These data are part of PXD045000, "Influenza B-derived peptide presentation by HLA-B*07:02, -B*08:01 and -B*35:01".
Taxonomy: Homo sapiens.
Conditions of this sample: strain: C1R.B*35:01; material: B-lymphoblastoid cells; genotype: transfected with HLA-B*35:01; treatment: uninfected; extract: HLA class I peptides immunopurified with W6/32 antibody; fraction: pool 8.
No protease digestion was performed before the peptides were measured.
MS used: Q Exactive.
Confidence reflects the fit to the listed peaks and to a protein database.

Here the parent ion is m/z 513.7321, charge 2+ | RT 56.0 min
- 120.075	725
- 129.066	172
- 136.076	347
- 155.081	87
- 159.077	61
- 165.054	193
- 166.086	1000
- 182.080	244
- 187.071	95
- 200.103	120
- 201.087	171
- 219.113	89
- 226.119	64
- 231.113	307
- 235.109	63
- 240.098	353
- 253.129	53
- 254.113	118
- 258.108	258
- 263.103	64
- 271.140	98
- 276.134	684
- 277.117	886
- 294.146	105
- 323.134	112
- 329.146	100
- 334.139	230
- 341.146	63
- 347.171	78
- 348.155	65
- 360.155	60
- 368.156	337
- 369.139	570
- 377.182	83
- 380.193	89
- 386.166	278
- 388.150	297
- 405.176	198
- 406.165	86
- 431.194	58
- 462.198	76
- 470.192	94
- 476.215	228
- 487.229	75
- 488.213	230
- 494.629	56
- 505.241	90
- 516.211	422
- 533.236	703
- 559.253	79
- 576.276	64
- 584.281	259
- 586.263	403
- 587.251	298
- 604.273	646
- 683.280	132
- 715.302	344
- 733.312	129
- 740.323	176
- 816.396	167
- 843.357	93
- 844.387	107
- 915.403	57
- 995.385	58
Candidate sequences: {"QAADFAEQF": "99%"}
Mods: none
Formula: C46H63N11O16
Precursor error: +4.1 ppm
Matched intensity: 68%
Cleavages seen: 7 of 8
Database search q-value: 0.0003
Order taken from the database: Q1-A2
Marked peaks:
159.08,internal AD-CO
166.09,y1
187.07,internal AD
200.10,b2
201.09,internal AE
219.11,internal FA
235.11,internal DF-CO
240.10,internal EQ-H2O
253.13,b3-H2O
254.11,b3-NH3
258.11,internal EQ
263.10,internal DF
271.14,b3
276.13,y2-H2O
277.12,y2-NH3
294.15,y2
329.15,internal AEQ
334.14,internal ADF
348.16,internal FAE
368.16,b4-H2O
369.14,b4-NH3
386.17,b4
405.18,y3-H2O
406.17,y3-NH3
476.22,y4-H2O
505.24,a5
516.21,b5-NH3
533.24,b5
576.28,a6
586.26,b6-H2O
587.25,b6-NH3
604.27,b6
715.30,b7-H2O
733.31,b7
843.36,b8-H2O